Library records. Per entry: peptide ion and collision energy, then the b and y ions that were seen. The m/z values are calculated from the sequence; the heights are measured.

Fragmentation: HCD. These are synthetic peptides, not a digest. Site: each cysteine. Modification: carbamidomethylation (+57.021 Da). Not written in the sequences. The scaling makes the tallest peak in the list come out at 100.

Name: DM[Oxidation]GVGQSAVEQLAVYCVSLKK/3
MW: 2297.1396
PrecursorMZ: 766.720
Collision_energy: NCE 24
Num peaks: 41
147.113 2 y1
263.070 26 b2
275.208 1 y2
320.091 21 b3
388.292 1 y3
419.159 20 b4
449.247 1 y7++
475.324 3 y4
476.181 2 b5
498.781 1 y8++
534.299 2 y9++
574.392 1 y5
590.842 1 y10++
604.240 3 b6
654.871 1 y11++
691.272 1 b7
719.392 3 y12++
734.423 3 y6
762.309 1 b8
768.926 4 y13++
804.445 8 y14++
847.961 22 y15++
861.377 2 b9
897.486 9 y7
911.990 8 y16++
940.501 100 y17++
990.035 9 y18++
990.420 1 b10
996.555 6 y8
1018.546 54 y19++
1067.592 8 y9
1118.478 2 b11
1180.676 3 y10
1231.562 1 b12
1302.599 1 b13
1308.734 2 y11
1401.668 1 b14
1437.777 2 y12
1536.845 1 y13
1607.883 1 y14
1694.915 1 y15

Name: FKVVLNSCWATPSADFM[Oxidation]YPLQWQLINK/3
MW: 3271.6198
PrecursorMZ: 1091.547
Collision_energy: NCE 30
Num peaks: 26
147.113 10 y1
261.156 60 y2
276.171 10 b2
374.240 26 y3
375.239 11 b3
474.307 9 b4
487.324 30 y4
570.332 18 y9++
587.392 9 b5
615.382 20 y5
651.864 11 y10++
701.434 3 b6
788.466 2 b7
801.462 38 y6
838.909 2 b15++
929.520 20 y7
948.497 7 b8
983.990 15 y16++
1042.604 12 y8
1134.576 10 b9
1139.657 100 y9
1205.614 17 b10
1302.720 34 y10
1306.661 39 b11
1449.756 8 y11
1676.810 2 b15

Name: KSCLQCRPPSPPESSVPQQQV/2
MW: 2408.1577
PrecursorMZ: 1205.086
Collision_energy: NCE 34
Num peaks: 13
374.203 17 y3
502.262 5 y4
599.315 100 y5
698.383 8 y6
856.398 13 b15++
896.936 9 y16++
905.932 18 b16++
933.439 20 b7
1018.488 10 b18++
1082.517 9 b19++
1146.547 8 b20++
1195.595 12 y11
1214.577 16 b10

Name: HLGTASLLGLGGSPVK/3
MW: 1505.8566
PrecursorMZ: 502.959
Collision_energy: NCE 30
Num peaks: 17
147.113 29 y1
251.150 10 b2
329.200 9 y7++
340.690 7 b7++
343.234 26 y3
397.232 6 b8++
409.219 4 b4
480.257 5 b5
487.287 17 y5
544.309 100 y6
567.289 35 b6
657.393 24 y7
680.373 80 b7
714.414 93 y8
793.457 11 b8
827.499 16 y9
850.478 41 b9

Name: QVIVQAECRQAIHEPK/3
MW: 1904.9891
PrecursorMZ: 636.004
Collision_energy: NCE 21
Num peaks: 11
228.134 31 b2
244.166 16 y2
341.218 10 b3
569.793 4 y9++
634.314 4 y10++
669.833 32 y11++
733.862 45 y12++
783.396 44 y13++
831.923 12 b14++
839.938 100 y14++
889.473 4 y15++

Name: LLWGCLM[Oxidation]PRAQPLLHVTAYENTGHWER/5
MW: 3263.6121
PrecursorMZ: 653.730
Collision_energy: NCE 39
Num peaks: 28
175.119 97 y1
227.175 74 b2
304.162 34 y2
314.154 46 y4++
342.664 13 y5++
393.188 20 y6++
450.210 8 y7++
490.241 100 y3
514.731 15 y8++
533.915 8 y13+++
572.294 7 b9++
596.263 24 y9++
627.300 55 y4
631.781 14 y10++
682.305 12 y11++
684.321 81 y5
731.839 15 y12++
785.369 52 y6
789.410 14 b20+++
800.369 15 y13++
899.412 63 y7
932.455 7 y23+++
1028.454 50 y8
1191.518 46 y9
1262.555 39 y10
1363.603 96 y11
1462.671 29 y12
1599.730 8 y13

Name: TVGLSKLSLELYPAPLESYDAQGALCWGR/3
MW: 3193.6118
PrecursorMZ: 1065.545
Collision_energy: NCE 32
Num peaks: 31
175.119 35 y1
201.123 40 b2
232.140 49 y2
258.145 20 b3
371.229 10 b4
418.220 42 y3
458.261 10 b5
514.803 9 b10++
571.345 19 b11++
578.250 66 y4
586.356 18 b6
691.334 45 y5
699.440 28 b7
762.372 29 y6
786.472 9 b8
819.393 100 y7
861.899 47 y15++
899.556 10 b9
945.944 24 y17++
947.452 52 y8
1018.489 79 y9
1027.475 12 y18++
1133.516 62 y10
1141.683 43 b11
1296.579 33 y11
1304.746 53 b12
1383.611 55 y12
1472.836 24 b14
1512.654 33 y13
1722.790 28 y15
1890.880 18 y17

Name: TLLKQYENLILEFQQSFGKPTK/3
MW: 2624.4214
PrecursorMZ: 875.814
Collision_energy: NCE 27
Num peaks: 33
147.113 1 y1
215.139 5 b2
328.223 1 b3
345.213 7 y3
456.318 1 b4
495.766 2 b8++
530.330 1 y5
552.308 3 b9++
584.377 1 b5
608.850 1 b10++
648.833 1 y11++
665.392 1 b11++
677.398 1 y6
705.375 1 y12++
729.914 1 b12++
747.440 1 b6
761.917 1 y13++
764.430 3 y7
875.480 2 y15++
876.483 100 b7
892.489 2 y8
940.002 1 y16++
990.525 2 b8
1020.547 1 y9
1021.533 2 y17++
1085.563 3 y18++
1149.610 1 y19++
1167.616 2 y10
1216.694 2 b10
1296.658 2 y11
1329.778 1 b11
1409.742 2 y12
1458.820 1 b12

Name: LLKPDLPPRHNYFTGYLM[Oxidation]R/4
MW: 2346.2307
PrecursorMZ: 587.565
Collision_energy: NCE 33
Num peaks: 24
175.119 24 y1
227.175 22 b2
299.655 8 y4++
322.154 13 y2
427.919 40 b11+++
435.238 43 y3
482.273 18 b12+++
567.350 32 b5
584.353 27 b10++
598.302 25 y4
641.375 78 b11++
655.323 88 y5
664.996 19 y16+++
680.434 12 b6
707.695 11 y17+++
722.907 40 b12++
756.371 100 y6
785.883 22 y12++
796.441 15 b13++
834.409 35 y13++
890.951 18 y14++
903.439 37 y7
948.465 9 y15++
996.991 13 y16++

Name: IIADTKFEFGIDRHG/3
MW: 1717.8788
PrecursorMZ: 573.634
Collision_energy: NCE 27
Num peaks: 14
227.175 16 b2
369.199 2 y3
401.204 2 y7++
484.226 3 y4
603.307 5 y10++
653.831 16 y11++
654.332 12 y6
711.344 10 y12++
746.863 100 y13++
801.400 3 y7
803.405 24 y14++
918.493 2 b8
930.443 5 y8
1077.511 8 y9

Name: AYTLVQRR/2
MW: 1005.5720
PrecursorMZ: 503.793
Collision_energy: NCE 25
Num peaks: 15
175.119 100 y1
235.108 54 b2
279.677 7 y4++
331.220 6 y2
336.155 44 b3
336.219 16 y5++
386.743 47 y6++
449.239 15 b4
459.279 17 y3
468.275 20 y7++
548.308 7 b5
558.347 17 y4
671.431 10 y5
772.479 19 y6
832.468 64 b7

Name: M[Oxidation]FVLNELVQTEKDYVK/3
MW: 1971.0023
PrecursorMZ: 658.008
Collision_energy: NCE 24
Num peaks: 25
147.113 25 y1
246.181 10 y2
295.111 31 b2
394.180 48 b3
409.245 8 y3
441.732 3 y7++
505.761 7 y8++
507.264 5 b4
524.271 2 y4
555.295 7 y9++
611.838 10 y10++
676.359 9 y11++
724.876 3 b12++
733.380 39 y12++
750.349 7 b6
781.409 11 y6
782.390 8 b13++
789.922 100 y13++
839.457 90 y14++
863.433 5 b7
863.921 2 b14++
882.457 11 y7
912.991 17 y15++
1010.515 8 y8
1109.584 4 y9

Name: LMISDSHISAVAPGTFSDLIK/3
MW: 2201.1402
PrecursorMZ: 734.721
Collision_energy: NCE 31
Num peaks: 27
147.113 34 y1
187.144 9 y3++
245.132 54 b2
260.197 11 y2
373.281 6 y3
445.248 5 b4
489.269 75 y9++
524.787 7 y10++
528.263 6 b10++
575.340 8 y5
690.353 8 b14++
722.408 14 y6
784.366 19 b7
823.456 18 y7
880.477 42 y8
897.450 21 b8
977.530 100 y9
979.515 29 y19++
984.482 13 b9
1045.035 7 y20++
1048.567 19 y10
1055.519 31 b10
1147.636 8 y11
1154.587 27 b11
1225.625 17 b12
1305.705 16 y13
1418.789 5 y14